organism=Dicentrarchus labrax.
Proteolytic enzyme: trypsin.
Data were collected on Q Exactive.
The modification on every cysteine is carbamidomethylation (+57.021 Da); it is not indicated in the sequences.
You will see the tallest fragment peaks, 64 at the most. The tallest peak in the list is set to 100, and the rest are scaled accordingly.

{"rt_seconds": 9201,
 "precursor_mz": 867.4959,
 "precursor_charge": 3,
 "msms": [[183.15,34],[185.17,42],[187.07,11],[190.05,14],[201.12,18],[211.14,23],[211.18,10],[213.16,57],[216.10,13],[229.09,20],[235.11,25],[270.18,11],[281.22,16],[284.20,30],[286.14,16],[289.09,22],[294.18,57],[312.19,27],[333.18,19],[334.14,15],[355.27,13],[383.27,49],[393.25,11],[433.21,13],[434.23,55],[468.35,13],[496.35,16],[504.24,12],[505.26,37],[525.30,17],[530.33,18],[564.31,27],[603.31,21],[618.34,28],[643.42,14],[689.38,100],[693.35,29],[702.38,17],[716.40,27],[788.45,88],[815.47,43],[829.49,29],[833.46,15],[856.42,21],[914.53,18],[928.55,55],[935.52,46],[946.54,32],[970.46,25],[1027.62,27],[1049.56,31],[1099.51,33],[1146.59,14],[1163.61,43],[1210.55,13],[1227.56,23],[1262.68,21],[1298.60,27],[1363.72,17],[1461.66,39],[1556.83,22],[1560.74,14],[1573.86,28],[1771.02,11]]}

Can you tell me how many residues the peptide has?
25 residues long.

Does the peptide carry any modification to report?
Nope.

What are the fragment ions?
int. PL-CO 183.15, a2 185.17, int. GE 187.07, int. TV 201.12, int. PL 211.14, b2 213.16, int. NN 229.09, int. VIG 270.18, int. IGL 284.20, int. GEV 286.14, int. PLT-H2O 294.18, int. PLT 312.19, y3 333.18, int. FGE 334.14, a4 355.27, b4 383.27, int. FGEV 433.21, y4 434.23, a5 468.35, b5 496.35, y5 505.26, int. PLTVN 525.30, y6 618.34, b6 643.42, y7 689.38, y8 788.45, b8 829.49, b9 928.55, y9 935.52, b10 1027.62, y10 1049.56, y11-NH3 1146.59, y11 1163.61, y12 1262.68, y13 1363.72, y15-NH3 1556.83, y15 1573.86

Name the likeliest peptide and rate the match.
  IVIGLFGEVVPLTVNNFVALATGEK, high

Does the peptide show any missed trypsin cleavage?
It has none.

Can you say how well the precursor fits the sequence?
Referenced to the computed m/z of 867.4948, the error is +1.3 ppm.

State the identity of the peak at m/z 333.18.
m/z 333.18, ion y3, the last 3 residues (GEK), charge 1+.

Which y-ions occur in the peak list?
y3, y4, y5, y6, y7, y8, y9, y10, y11, y12, y13 and y15.